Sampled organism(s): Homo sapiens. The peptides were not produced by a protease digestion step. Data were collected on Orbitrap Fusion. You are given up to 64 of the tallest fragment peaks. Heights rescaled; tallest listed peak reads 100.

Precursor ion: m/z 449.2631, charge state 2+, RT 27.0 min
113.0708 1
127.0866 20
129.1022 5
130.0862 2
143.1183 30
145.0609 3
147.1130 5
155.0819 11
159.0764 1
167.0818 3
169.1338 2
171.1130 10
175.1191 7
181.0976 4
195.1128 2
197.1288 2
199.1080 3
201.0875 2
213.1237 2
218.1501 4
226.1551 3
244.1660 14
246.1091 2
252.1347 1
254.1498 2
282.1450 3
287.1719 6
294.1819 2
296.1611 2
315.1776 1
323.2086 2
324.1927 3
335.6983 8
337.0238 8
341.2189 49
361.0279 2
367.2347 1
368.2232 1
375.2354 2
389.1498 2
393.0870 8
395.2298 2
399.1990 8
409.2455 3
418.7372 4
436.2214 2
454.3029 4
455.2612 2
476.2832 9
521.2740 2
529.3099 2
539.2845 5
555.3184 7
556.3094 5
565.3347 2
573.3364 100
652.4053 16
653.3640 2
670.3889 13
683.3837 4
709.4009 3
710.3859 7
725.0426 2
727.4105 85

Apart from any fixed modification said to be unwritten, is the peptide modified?
No, there is none to report.

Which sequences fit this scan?
AVGPPTTVR - 0.99

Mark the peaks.
573.3364 = y5, 727.4105 = y7, 143.1183 = a2, 127.0866 = internal-GP-28, 670.3889 = y6, 155.0819 = internal-GP, 171.1130 = b2, 476.2832 = y4, 335.6983 = y6(2+), 710.3859 = y7-17, 175.1191 = y1, 287.1719 = y5(2+), 556.3094 = y5-17, 181.0976 = internal-PT-18, 199.1080 = internal-PT, 709.4009 = y7-18, 375.2354 = y3, 653.3640 = y6-17, 296.1611 = internal-PPT, 195.1128 = internal-PP, 254.1498 = internal-VGP, 252.1347 = internal-GPP

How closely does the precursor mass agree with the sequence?
Theoretical m/z 449.2613; mass error +4.1 ppm.

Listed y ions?
y1, y3, y4, y5, y6 and y7.